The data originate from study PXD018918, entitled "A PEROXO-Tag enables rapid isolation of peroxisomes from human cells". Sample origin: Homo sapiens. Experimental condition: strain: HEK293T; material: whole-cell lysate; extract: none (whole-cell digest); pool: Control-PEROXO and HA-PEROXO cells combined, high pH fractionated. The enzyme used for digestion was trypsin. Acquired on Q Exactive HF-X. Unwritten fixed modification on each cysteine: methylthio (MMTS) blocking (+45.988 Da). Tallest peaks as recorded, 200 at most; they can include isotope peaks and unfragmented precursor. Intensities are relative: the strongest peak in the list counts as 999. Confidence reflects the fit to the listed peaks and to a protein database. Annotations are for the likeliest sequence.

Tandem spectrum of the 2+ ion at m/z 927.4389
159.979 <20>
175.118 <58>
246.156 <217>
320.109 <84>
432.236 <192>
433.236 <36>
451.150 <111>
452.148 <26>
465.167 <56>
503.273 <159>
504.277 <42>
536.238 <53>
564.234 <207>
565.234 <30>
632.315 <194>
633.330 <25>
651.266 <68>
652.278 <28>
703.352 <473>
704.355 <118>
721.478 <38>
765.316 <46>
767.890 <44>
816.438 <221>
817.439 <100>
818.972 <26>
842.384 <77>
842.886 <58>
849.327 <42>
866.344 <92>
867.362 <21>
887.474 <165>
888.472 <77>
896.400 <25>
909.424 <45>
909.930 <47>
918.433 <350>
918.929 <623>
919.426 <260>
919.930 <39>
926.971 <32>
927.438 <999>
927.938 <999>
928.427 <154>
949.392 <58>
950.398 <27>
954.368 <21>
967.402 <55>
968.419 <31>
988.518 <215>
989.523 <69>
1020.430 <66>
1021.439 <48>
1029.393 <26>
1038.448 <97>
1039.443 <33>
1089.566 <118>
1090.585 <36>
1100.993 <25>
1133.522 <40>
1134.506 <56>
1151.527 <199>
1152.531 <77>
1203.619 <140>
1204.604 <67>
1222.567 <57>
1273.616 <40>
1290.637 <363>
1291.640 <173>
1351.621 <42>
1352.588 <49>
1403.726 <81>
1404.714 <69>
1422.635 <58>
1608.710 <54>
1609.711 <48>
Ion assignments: 927.438 is precursor^2; 927.938 is precursor^2 isotope; 918.929 is precursor-NH3^2; 703.352 is y6; 1290.637 is y12; 918.433 is precursor-H2O^2; 919.426 is precursor-NH3^2 isotope; 816.438 is y7; 246.156 is y2; 988.518 is y9; 564.234 is b5; 1151.527 is b11; 632.315 is y5; 432.236 is y3; 1291.640 is y12 isotope; 887.474 is y8; 503.273 is y4; 1203.619 is y11; 704.355 is y6 isotope; 1089.566 is y10; 451.150 is b4; 817.439 is y7 isotope; 1038.448 is b10; 866.344 is b8; 320.109 is b3; 1403.726 is y13; 888.472 is y8 isotope; 842.384 is y15^2; 1152.531 is b11 isotope; 989.523 is y9 isotope; 651.266 is b6; 1020.430 is b10-H2O; 175.118 is y1; 842.886 is y15^2 isotope; 1422.635 is b14; 949.392 is b9-H2O; 1222.567 is b12; 1134.506 is b11-NH3; 967.402 is b9; 1608.710 is b15; 536.238 is a5; 1609.711 is b15 isotope; 1021.439 is b10-H2O isotope; 765.316 is b7; 767.890 is y14^2; 504.277 is y4 isotope; 849.327 is b8-NH3; 1351.621 is b13; 1273.616 is y12-NH3; 1133.522 is b11-H2O; 919.930 is precursor-NH3^2 2nd isotope; 433.236 is y3 isotope; 1039.443 is b10 isotope; 565.234 is b5 isotope; 950.398 is b9-H2O isotope
First choice: AVCMLSNTTAIAEAWAR 0.99
Modified residues: only the fixed ones
Calculated monoisotopic mass: 1852.8634 Da
Mass error: -0.1 ppm
Bonds covered: 15 of 16
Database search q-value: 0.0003
Measured neutral mass: 1852.863 Da